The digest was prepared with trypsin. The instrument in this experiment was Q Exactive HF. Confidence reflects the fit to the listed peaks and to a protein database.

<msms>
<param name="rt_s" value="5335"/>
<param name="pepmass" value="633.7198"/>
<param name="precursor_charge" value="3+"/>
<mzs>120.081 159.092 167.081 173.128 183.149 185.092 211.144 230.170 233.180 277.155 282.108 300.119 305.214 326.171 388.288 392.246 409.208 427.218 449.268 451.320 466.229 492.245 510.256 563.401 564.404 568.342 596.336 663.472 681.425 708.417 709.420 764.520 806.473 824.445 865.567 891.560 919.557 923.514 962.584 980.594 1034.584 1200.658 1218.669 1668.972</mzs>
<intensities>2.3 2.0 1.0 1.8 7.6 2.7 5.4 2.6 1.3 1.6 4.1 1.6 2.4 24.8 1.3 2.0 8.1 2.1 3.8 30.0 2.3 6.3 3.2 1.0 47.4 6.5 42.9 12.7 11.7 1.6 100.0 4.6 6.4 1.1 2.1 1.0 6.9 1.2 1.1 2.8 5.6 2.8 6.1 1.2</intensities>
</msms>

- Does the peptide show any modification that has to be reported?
  Yes, specifically a TMTpro tag on the N-terminus and a TMTpro tag on K12.

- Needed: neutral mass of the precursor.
  (m/z − 1.00728) × 3 = 1898.138 Da.

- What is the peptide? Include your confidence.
  - [TMTpro]-SGFIPLDTTVLK[TMTpro] - 0.99

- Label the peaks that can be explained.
  F immonium = 120.08, int. IP-CO = 183.15, int. IP = 211.14, cleaved tag = 305.21, int. PLD = 326.17, b(1) = 392.25, int. PLDT = 427.22, b(2) = 449.27, y(1) = 451.32, y(2) = 564.40, a(3) = 568.34, b(3) = 596.34, y(3) = 663.47, a(4) = 681.43, b(4) = 709.42, y(4) = 764.52, b(5) = 806.47, y(5) = 865.57, a(6) = 891.56, b(6) = 919.56, y(6)-H2O = 962.58, y(6) = 980.59, b(7) = 1034.58, b(9)-H2O = 1218.67

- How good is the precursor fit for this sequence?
  That is an error of +0.1 ppm, since the calculated m/z is 633.7197.

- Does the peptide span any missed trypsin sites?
  No, none.